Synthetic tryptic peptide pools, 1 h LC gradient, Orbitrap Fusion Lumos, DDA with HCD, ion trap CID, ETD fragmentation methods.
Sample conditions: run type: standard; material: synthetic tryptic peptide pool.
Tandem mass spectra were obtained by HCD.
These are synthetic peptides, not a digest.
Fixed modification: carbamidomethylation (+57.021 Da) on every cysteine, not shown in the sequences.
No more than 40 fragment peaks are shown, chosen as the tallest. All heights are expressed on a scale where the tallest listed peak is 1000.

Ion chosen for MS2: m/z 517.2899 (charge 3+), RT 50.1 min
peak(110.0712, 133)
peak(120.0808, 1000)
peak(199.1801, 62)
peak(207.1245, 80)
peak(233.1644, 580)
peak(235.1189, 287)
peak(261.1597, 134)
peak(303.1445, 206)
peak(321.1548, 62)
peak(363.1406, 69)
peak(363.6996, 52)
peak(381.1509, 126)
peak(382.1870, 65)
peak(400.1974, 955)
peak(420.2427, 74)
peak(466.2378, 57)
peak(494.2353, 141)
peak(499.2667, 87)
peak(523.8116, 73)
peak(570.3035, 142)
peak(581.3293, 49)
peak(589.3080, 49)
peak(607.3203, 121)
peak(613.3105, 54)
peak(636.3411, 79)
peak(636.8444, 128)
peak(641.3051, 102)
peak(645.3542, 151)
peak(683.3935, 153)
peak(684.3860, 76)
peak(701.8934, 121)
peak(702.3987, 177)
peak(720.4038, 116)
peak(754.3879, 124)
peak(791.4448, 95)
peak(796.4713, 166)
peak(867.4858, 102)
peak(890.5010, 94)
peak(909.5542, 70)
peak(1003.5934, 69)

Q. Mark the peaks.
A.
303.14	y2
400.20	y3
499.27	y4
570.30	y5
683.39	y6
796.47	y7
909.55	y8
523.81	y9^2+
645.35	y11^2+
701.89	y12^2+
261.16	b2
641.31	b5
321.15	b5^2+
754.39	b6
382.19	y3-18
636.84	y11-17^2+
233.16	a2
613.31	a5
207.12	internal-PH-28
235.12	internal-PH
363.14	internal-ENH-18
381.15	internal-ENH
494.24	internal-LENH
110.07	immonium H
120.08	immonium F
684.39	y6 M+1
702.40	y12^2+ M+1

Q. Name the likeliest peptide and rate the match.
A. FLENHLLLAVPHF - very strong, 99%

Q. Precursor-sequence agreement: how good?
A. Using the theoretical m/z of 517.2890, one obtains an error of +1.7 ppm.

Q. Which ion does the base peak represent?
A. m/z 120.0808, ion immonium F, the immonium ion of phenylalanine.

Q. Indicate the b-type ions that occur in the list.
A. b2, b5 and b6.